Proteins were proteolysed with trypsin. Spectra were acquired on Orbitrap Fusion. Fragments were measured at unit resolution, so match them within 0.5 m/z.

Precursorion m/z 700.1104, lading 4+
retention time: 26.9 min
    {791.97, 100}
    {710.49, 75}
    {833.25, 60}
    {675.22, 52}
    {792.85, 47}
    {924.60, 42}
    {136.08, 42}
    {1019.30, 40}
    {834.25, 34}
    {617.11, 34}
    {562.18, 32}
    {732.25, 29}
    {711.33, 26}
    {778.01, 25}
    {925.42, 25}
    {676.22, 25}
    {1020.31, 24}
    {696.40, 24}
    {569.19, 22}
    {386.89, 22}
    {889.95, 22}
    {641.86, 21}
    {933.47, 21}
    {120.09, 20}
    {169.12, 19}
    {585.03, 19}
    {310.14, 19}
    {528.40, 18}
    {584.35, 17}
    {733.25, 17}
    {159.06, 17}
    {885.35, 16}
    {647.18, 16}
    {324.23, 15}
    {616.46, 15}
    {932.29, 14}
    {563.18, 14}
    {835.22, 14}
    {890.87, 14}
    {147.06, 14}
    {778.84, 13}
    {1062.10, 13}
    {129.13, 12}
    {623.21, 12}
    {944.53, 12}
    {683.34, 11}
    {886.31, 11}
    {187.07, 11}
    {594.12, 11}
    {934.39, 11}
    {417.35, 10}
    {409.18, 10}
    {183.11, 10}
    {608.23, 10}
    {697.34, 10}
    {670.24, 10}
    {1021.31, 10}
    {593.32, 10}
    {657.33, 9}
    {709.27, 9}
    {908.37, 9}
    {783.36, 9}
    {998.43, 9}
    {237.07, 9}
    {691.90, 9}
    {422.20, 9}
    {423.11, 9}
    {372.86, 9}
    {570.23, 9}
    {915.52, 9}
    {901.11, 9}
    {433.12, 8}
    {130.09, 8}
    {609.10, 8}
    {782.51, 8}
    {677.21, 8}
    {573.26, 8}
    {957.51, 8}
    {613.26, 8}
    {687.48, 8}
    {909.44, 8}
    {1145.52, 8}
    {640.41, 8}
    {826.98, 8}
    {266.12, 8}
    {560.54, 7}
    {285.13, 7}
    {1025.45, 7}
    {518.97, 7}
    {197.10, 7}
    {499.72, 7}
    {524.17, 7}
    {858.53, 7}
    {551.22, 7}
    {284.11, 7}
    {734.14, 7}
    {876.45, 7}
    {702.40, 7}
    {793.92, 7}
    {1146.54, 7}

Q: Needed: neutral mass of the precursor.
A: First m/z − 1.00728, then × 4: 2796.412 Da.

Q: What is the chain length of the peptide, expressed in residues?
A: A total of 22 residues.

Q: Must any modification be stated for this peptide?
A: Yes, namely carbamidomethylation on C19.

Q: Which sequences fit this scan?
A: EREFIPLLFHHYPVSVTYC(cam)VYK (high)

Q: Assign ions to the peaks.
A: 791.97 [b12++], 710.49 [b11++], 833.25 [y6], 675.22 [b5], 924.60 [b15-H2O++], 136.08 [imm Y], 1019.30 [y8], 834.25 [y6 M+1], 562.18 [b4], 732.25 [y5], 676.22 [b5 M+1], 1020.31 [y8 M+1], 569.19 [y4], 889.95 [b14++], 641.86 [b10++], 933.47 [b15++], 120.09 [imm F], 310.14 [y2], 733.25 [y5 M+1], 885.35 [b7], 932.29 [y7], 563.18 [b4 M+1], 147.06 [y1], 1062.10 [y17++], 886.31 [b7 M+1], 417.35 [y6++], 409.18 [y3], 608.23 [y10++], 998.43 [b8], 570.23 [y4 M+1], 573.26 [b9++], 1145.52 [b9], 826.98 [y13++], 285.13 [y4++], 499.72 [b8++], 551.22 [y4-H2O], 1146.54 [b9 M+1]

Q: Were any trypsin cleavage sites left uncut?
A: 1; cleavage was missed after R2.

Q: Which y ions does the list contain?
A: y1, y2, y3, y4, y5, y6, y7, y8, y10, y13 and y17.

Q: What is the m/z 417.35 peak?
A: m/z 417.35 is labelled y6++, which refers to the last 6 residues (TYCVYK), charge 2+.